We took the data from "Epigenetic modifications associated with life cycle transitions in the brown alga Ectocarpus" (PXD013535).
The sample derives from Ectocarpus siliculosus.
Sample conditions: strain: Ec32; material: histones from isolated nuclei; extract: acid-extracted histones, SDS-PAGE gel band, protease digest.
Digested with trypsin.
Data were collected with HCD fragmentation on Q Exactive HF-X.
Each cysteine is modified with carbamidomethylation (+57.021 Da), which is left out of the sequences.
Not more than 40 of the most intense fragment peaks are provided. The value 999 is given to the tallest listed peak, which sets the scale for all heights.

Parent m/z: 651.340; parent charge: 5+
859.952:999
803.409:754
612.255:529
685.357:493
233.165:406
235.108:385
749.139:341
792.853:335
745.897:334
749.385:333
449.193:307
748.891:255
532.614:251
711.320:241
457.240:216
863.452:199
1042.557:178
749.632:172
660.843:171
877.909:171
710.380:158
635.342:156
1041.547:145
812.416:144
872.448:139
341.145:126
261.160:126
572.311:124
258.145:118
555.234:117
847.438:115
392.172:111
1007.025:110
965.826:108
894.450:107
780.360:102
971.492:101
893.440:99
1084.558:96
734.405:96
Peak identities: b16-H2O++ = 859.95, y13++ = 685.36, a2 = 233.17, y13+++ = 457.24, y10 = 1042.56, int PGGE = 341.15, b2 = 261.16, y11++ = 572.31, y19++ = 1007.03, y27+++ = 965.83, y17++ = 894.45
Call: IFPGGEIQ(+0.98)FLHPKDGVFPETSNEGRVPVGK, probability 45% / IFPGGEIQFLHPKDGVFPETSNEGRVPVGK isolated at M+1, probability 5% / something else, probability 50%
The extra dalton could be deamidation or an isotope peak.